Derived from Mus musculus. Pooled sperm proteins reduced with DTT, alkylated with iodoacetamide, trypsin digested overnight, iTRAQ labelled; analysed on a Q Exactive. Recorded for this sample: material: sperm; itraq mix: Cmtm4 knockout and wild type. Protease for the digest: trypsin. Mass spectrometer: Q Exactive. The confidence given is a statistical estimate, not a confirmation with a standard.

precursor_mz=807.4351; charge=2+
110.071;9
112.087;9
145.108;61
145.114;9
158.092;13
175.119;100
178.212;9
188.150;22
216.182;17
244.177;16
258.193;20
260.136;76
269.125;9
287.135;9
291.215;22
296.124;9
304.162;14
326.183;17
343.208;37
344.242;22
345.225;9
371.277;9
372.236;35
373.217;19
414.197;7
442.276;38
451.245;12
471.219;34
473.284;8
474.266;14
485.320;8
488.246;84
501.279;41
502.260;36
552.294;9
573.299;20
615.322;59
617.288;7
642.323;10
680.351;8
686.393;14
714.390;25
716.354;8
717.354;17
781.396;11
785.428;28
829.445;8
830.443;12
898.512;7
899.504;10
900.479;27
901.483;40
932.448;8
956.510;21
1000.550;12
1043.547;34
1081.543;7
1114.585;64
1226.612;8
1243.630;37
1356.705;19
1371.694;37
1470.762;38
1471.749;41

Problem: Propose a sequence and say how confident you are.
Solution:
1. [iTRAQ4plex]-VGAENVAIVEPSER 0.99

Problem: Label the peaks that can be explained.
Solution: 112.087 R-NH3 immonium, 145.108 cleaved tag, 158.092 y_1-NH3, 175.119 y_1, 216.182 a_1, 244.177 b_1, 287.135 y_2-NH3, 304.162 y_2, 344.242 a_3, 372.236 b_3, 414.197 internal AENV, 471.219 y_4-NH3, 473.284 a_4, 488.246 y_4, 501.279 b_4, 615.322 b_5, 617.288 y_5, 686.393 a_6, 714.390 b_6, 716.354 y_6, 785.428 b_7, 829.445 y_7, 898.512 b_8, 900.479 y_8